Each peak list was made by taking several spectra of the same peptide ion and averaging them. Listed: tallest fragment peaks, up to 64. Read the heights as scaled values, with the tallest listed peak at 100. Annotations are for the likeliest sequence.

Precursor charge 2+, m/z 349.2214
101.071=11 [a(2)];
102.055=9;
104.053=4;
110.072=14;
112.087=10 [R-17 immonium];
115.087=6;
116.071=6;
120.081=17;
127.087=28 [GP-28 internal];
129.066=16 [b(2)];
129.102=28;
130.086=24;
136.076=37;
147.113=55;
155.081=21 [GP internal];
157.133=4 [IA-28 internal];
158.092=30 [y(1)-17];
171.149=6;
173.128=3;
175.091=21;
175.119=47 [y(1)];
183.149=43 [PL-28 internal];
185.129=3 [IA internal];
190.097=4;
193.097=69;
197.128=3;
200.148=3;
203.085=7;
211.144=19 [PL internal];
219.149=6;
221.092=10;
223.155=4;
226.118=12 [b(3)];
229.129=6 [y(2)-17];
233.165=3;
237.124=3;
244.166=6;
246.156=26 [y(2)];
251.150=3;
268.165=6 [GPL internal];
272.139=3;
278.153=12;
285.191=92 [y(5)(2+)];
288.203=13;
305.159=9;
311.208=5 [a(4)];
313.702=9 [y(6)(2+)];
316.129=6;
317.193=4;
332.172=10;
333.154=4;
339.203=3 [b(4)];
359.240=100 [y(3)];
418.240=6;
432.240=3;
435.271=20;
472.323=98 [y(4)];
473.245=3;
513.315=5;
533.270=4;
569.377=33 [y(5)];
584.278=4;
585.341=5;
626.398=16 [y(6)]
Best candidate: AGPLIAR
Estimated confidence: very strong
Also possible: none close
Modified residues: none | Molecular formula: C31H56N10O8 | Intensity explained: 58% | Cleavages seen: 6 of 6 | Protein: AsmA family protein YhjG (yhjG, P37645) | Protein positions: 640-646 | Order not shown by the fragments: none

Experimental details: The sample comes from Escherichia coli. The fragmentation method was HCD.